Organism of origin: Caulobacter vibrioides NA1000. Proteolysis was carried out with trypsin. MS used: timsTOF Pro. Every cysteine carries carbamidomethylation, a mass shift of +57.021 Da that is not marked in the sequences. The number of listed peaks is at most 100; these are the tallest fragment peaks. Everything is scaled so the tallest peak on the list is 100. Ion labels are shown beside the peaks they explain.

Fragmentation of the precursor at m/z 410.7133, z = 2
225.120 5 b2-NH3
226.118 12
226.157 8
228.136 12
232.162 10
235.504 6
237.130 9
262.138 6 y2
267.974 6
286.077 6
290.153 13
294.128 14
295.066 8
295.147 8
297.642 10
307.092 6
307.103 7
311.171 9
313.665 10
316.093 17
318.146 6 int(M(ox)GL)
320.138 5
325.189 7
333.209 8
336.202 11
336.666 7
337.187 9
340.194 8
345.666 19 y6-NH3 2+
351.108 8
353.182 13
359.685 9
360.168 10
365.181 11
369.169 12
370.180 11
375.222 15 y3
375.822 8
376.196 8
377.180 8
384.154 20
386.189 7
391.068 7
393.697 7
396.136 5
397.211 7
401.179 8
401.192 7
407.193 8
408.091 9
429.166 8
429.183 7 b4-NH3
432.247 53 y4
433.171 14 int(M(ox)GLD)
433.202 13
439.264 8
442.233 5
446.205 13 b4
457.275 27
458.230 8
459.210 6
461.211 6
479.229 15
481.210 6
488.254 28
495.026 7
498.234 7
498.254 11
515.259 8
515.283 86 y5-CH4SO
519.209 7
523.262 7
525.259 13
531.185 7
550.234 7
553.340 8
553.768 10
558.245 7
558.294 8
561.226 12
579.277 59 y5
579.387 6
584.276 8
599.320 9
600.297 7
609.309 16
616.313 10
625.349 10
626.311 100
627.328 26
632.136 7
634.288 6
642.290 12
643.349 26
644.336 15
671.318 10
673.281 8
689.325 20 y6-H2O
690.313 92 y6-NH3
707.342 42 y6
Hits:
1. LQM(ox)GLDK (very high, 99%)
Theoretical neutral mass: 819.4160 Da | Matched intensity: 32% | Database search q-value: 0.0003 | Organism: Caulobacter vibrioides | Precursor neutral mass: 819.412 Da | Residues whose order the peaks leave open: D6-K7